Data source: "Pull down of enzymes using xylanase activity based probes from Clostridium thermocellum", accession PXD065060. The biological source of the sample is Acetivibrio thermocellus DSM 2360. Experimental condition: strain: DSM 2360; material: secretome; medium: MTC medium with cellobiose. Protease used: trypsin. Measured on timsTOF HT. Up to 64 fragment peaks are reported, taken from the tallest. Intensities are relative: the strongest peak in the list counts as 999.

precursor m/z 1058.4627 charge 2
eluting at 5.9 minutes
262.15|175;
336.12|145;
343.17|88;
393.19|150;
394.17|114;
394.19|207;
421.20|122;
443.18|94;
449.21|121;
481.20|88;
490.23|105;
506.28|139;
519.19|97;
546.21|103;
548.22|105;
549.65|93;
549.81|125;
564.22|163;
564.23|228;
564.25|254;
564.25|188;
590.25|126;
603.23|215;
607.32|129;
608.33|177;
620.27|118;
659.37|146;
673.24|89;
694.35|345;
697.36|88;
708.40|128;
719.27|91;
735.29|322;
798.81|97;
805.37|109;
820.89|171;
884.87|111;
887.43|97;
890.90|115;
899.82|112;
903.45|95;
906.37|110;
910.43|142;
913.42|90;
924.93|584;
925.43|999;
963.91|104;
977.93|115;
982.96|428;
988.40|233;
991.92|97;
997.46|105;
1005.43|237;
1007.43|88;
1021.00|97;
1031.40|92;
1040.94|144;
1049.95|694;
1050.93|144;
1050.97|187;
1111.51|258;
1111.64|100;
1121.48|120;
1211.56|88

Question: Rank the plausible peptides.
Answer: YGDLNGDGNVNSTDSTLMSR (firm, 99%)

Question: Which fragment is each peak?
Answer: 262.15 -> y2 | 336.12 -> b3 | 393.19 -> y3 | 449.21 -> b4 | 506.28 -> y4 | 546.21 -> b5-NH3 | 603.23 -> b6-NH3 | 607.32 -> y5 | 620.27 -> b6 | 694.35 -> y6 | 735.29 -> b7 | 890.90 -> y17++ | 906.37 -> b9 | 910.43 -> y8 | 988.40 -> b10-NH3 | 997.46 -> y9 | 1005.43 -> b10 | 1049.95 -> parent-NH3++ | 1111.51 -> y10

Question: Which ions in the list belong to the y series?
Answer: y2, y3, y4, y5, y6, y8, y9, y10 and y17.

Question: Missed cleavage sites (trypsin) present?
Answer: Missed sites: 0.

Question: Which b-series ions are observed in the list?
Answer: b3, b4, b6, b7, b9 and b10.

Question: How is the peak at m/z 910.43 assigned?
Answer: The ion at m/z 910.43 is y8, corresponding to the last 8 residues (TDSTLMSR), charge 1+.